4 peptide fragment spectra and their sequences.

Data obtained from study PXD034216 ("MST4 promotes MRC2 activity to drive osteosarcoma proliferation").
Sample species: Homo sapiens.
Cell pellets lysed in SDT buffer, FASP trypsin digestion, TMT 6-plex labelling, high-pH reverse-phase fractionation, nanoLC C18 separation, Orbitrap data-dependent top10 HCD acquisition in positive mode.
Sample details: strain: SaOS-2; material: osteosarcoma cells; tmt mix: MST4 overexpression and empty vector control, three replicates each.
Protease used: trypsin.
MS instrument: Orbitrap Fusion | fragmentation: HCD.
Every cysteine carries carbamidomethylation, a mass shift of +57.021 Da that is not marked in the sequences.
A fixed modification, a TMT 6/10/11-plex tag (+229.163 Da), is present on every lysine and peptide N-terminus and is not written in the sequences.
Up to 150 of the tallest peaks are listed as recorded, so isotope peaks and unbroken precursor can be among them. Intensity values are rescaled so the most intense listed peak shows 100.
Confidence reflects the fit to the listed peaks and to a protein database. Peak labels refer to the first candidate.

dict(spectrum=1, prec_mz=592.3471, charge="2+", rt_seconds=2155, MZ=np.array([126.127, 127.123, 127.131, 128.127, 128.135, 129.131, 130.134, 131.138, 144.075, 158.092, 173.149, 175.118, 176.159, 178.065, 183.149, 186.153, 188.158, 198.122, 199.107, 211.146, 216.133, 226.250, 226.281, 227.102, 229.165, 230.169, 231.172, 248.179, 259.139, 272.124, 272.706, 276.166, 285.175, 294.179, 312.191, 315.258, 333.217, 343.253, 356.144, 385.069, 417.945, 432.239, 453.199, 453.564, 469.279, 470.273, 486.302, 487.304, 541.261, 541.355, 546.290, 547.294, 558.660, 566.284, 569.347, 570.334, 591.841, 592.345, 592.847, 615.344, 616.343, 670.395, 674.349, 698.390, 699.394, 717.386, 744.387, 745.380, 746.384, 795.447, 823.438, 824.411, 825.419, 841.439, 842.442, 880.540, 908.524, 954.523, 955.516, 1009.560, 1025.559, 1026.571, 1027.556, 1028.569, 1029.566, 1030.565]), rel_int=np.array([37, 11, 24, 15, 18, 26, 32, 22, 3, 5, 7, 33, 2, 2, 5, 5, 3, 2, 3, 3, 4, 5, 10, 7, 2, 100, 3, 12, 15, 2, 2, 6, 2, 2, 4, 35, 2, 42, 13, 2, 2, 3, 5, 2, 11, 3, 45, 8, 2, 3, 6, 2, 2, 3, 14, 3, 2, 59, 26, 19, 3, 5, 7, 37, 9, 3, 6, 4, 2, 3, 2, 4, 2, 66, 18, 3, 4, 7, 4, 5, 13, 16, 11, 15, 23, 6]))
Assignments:
  175.118 y(1) +R
  276.166 y(2) +T
  486.302 y(4) +PI
  615.344 y(5) +E
  744.387 y(6) +E
  841.439 y(7) +P
  343.253 b(1) +L
  569.347 b(3) +PE
  698.390 b(4) +E
  795.447 b(5) +P
  908.524 b(6) +I
  158.092 y(1)-NH3
  259.139 y(2)-NH3
  469.279 y(4)-NH3
  824.411 y(7)-NH3
  315.258 a(1)
  541.355 a(3)
  670.395 a(4)
  592.345 parent²⁺
  183.149 internal PI-CO
  199.107 internal PE-CO
  211.146 internal PI
  227.102 internal PE
  294.179 internal PIT-H2O
  312.191 internal PIT
  356.144 internal PEE
  453.199 internal PEEP
  566.284 internal PEEPI
  230.169 tag ion
  126.127 reporter ion
  127.123 reporter ion
  127.131 reporter ion
  128.127 reporter ion
  128.135 reporter ion
  129.131 reporter ion
  130.134 reporter ion
  131.138 reporter ion
  231.172 tag ion 13C
  487.304 y(4) 13C
  592.847 parent²⁺ 13C
  616.343 y(5) 13C
  699.394 b(4) 13C
  825.419 y(7)-NH3 13C
  842.442 y(7) 13C
Possible peptides:
  LPEEPITR 99%
Mods: only the fixed ones | Molecular formula: C50[13C]4H91N12[15N]O16 | Cleavages seen: 7 of 7 | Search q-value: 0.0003 | Species: Homo sapiens | Measured neutral mass: 1182.680 Da

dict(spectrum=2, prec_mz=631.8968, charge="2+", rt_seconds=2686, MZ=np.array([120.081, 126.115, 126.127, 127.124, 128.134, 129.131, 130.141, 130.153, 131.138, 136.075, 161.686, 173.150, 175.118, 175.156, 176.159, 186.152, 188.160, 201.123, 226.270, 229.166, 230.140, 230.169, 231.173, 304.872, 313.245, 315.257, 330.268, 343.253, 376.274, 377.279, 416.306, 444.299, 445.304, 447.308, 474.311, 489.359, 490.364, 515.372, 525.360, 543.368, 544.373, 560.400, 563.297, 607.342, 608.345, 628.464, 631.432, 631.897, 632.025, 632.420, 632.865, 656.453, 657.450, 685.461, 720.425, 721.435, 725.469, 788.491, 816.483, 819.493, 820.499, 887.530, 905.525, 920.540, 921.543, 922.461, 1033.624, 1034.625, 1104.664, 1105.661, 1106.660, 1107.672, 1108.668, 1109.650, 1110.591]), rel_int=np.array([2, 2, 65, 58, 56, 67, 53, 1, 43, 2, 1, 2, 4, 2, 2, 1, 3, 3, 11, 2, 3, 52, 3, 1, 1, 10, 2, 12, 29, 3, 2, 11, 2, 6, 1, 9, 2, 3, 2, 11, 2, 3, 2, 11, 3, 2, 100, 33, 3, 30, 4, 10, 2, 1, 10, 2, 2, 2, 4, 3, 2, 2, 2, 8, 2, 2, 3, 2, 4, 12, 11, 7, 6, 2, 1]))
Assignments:
  376.274 y(1) +K
  447.308 y(2) +A
  607.342 y(3) +C
  720.425 y(4) +L
  819.493 y(5) +V
  920.540 y(6) +T
  343.253 b(1) +L
  444.299 b(2) +T
  543.368 b(3) +V
  656.453 b(4) +L
  816.483 b(5) +C
  525.360 b(3)-H2O
  315.257 a(1)
  416.306 a(2)
  515.372 a(3)
  788.491 a(5)
  631.897 parent²⁺
  201.123 internal TV
  230.169 tag ion
  126.115 reporter ion
  126.127 reporter ion
  127.124 reporter ion
  128.134 reporter ion
  129.131 reporter ion
  130.141 reporter ion
  131.138 reporter ion
  231.173 tag ion 13C
  377.279 y(1) 13C
  445.304 b(2) 13C
  544.373 b(3) 13C
  608.345 y(3) 13C
  721.435 y(4) 13C
  820.499 y(5) 13C
  921.543 y(6) 13C
Possible peptides:
  LTVLCAK 99%
Mods: only the fixed ones | Molecular formula: C51[13C]8H105N11[15N]2O14S | Cleavages seen: 6 of 6 | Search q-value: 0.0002 | Measured neutral mass: 1261.779 Da

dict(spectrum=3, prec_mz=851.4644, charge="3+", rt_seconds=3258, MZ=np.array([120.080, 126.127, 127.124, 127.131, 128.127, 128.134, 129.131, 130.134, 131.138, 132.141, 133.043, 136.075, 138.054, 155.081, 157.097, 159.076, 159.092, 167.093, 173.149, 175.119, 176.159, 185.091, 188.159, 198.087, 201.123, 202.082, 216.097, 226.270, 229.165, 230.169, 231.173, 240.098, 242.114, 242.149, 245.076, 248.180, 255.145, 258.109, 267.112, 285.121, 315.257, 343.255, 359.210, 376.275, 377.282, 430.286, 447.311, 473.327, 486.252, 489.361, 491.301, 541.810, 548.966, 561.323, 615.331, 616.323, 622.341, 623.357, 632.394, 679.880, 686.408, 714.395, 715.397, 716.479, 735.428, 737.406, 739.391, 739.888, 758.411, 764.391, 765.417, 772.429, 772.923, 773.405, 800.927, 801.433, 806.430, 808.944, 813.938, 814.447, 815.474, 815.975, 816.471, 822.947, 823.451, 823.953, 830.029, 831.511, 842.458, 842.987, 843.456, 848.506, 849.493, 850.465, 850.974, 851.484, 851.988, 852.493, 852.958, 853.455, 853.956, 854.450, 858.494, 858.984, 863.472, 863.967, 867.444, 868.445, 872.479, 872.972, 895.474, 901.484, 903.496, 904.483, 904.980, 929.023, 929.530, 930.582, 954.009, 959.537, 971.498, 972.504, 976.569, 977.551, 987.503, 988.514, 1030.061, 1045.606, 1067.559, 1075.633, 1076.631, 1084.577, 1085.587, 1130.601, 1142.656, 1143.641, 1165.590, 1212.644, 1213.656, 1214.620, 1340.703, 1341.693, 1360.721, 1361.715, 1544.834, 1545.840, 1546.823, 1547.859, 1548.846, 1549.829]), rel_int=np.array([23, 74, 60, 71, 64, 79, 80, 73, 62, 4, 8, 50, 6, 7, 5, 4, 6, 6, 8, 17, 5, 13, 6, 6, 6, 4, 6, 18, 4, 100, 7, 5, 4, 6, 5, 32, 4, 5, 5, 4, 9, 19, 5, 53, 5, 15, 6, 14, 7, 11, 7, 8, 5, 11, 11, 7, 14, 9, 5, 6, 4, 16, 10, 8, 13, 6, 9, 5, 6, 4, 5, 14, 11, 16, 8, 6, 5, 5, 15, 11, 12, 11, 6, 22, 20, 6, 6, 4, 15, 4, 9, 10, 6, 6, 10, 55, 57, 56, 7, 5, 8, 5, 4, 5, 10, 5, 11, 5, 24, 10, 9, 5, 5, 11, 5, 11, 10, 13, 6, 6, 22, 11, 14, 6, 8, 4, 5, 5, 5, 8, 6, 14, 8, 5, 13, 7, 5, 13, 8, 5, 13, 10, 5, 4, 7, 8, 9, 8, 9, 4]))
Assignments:
  376.275 y(1) +K
  491.301 y(2) +D
  622.341 y(3) +M
  735.428 y(4) +L
  848.506 y(5) +L
  976.569 y(6) +Q
  1075.633 y(7) +V
  359.210 b(1) +E
  615.331 b(3) +QQ
  714.395 b(4) +V
  842.458 b(5) +Q
  971.498 b(6) +E
  1084.577 b(7) +L
  1212.644 b(8) +Q
  1340.703 b(9) +Q
  739.391 b(10)²⁺ +H
  959.537 y(6)-NH3
  1067.559 b(7)-NH3
  230.169 tag ion
  126.127 reporter ion
  127.124 reporter ion
  127.131 reporter ion
  128.127 reporter ion
  128.134 reporter ion
  129.131 reporter ion
  130.134 reporter ion
  131.138 reporter ion
  132.141 reporter ion 13C
  231.173 tag ion 13C
  377.282 y(1) 13C
  715.397 b(4) 13C
  739.888 b(10)²⁺ 13C
  843.456 b(5) 13C
  972.504 b(6) 13C
  1076.631 y(7) 13C
  1085.587 b(7) 13C
  1213.656 b(8) 13C
Possible peptides:
  EQQVQELQQHVQLLMDK 99%
Mods: only the fixed ones | Molecular formula: C105[13C]8H188N28[15N]2O34S | Cleavages seen: 15 of 16 | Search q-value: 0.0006 | Species: Homo sapiens | Measured neutral mass: 2551.371 Da

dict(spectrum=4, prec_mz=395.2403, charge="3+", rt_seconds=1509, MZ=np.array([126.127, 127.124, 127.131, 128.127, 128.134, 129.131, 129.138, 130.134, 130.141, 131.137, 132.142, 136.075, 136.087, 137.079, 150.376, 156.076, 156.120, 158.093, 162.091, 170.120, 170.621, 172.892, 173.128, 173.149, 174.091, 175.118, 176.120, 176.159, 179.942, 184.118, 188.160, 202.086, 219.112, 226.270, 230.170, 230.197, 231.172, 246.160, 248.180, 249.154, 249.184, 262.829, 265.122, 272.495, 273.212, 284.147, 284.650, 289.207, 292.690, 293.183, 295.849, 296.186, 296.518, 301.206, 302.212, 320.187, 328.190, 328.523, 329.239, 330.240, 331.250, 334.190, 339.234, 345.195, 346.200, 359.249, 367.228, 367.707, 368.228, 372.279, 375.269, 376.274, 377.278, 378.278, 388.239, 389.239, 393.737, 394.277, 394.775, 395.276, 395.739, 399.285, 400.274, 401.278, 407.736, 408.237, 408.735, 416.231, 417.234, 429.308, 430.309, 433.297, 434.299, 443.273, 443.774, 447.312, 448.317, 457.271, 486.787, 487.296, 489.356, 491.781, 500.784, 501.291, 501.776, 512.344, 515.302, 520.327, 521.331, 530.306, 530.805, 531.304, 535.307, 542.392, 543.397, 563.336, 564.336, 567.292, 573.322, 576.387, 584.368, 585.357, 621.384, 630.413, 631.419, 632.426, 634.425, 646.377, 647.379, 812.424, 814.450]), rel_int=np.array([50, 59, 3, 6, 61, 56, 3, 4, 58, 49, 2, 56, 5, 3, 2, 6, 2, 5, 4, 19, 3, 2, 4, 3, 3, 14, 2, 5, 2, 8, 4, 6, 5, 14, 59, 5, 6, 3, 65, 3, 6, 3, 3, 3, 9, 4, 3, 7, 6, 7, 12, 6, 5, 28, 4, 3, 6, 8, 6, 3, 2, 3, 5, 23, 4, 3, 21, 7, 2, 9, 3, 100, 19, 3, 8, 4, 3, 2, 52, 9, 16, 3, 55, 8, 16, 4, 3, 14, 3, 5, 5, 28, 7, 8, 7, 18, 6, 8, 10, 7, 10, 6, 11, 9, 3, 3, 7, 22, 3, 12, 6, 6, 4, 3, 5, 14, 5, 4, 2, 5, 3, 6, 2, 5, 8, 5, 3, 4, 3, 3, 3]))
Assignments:
  376.274 y(1) +K
  433.297 y(2) +G
  520.327 y(3) +S
  301.206 b(1) +A
  400.274 b(2) +V
  563.336 b(3) +Y
  359.249 y(1)-NH3
  646.377 b(4)-H2O
  273.212 a(1)
  372.279 a(2)
  136.075 immonium Y
  230.170 tag ion
  126.127 reporter ion
  127.124 reporter ion
  127.131 reporter ion
  128.127 reporter ion
  128.134 reporter ion
  129.131 reporter ion
  129.138 reporter ion
  130.134 reporter ion
  130.141 reporter ion
  131.137 reporter ion
  132.142 reporter ion 13C
  137.079 immonium Y 13C
  231.172 tag ion 13C
  302.212 b(1) 13C
  377.278 y(1) 13C
  378.278 y(1) 13C2
  401.278 b(2) 13C
  434.299 y(2) 13C
  521.331 y(3) 13C
  564.336 b(3) 13C
Possible peptides:
  AVYTSGK 98%
Mods: only the fixed ones | Molecular formula: C48[13C]8H92N10[15N]2O15 | Cleavages seen: 6 of 6 | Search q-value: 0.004 | Species: Homo sapiens | Measured neutral mass: 1182.699 Da